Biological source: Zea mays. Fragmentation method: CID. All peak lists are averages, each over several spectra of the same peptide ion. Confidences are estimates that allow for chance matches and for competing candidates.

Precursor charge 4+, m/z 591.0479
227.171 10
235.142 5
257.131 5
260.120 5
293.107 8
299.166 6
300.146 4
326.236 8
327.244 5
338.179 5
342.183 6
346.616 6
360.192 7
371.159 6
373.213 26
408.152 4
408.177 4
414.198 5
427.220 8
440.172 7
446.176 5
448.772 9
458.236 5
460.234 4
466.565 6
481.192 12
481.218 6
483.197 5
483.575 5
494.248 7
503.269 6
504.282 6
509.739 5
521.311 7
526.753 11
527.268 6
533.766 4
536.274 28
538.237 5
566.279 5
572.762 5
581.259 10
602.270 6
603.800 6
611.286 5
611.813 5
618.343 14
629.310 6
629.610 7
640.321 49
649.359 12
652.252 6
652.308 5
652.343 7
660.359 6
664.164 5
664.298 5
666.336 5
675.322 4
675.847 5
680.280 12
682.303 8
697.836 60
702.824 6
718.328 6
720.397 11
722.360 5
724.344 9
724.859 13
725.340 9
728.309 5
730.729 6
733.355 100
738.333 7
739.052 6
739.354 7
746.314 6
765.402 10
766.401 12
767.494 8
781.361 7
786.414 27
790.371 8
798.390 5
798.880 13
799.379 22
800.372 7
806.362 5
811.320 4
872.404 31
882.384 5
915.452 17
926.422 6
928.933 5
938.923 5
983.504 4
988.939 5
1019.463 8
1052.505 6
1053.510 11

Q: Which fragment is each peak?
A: 373.213 -> y3; 536.274 -> y4; 649.359 -> y5; 786.414 -> y6; 915.452 -> y7; 458.236 -> y7^2; 1052.505 -> y8; 526.753 -> y8^2; 611.813 -> y10^2; 640.321 -> y11^2; 427.220 -> y11^3; 697.836 -> y12^2; 733.355 -> y13^2; 798.880 -> y14^2; 872.404 -> y15^2; 509.739 -> y17^4; 227.171 -> b2; 326.236 -> b3; 618.343 -> b5; 765.402 -> b6; 724.344 -> y13-H2O^2; 790.371 -> y14-NH3^2; 293.107 -> internal-YE; 408.152 -> internal-EFM; 440.172 -> internal-YEF; 799.379 -> y14^2 iso1

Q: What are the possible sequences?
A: LLVYEFMAN[Deamidated]GGLHEHLYPTR (prob. 0.99)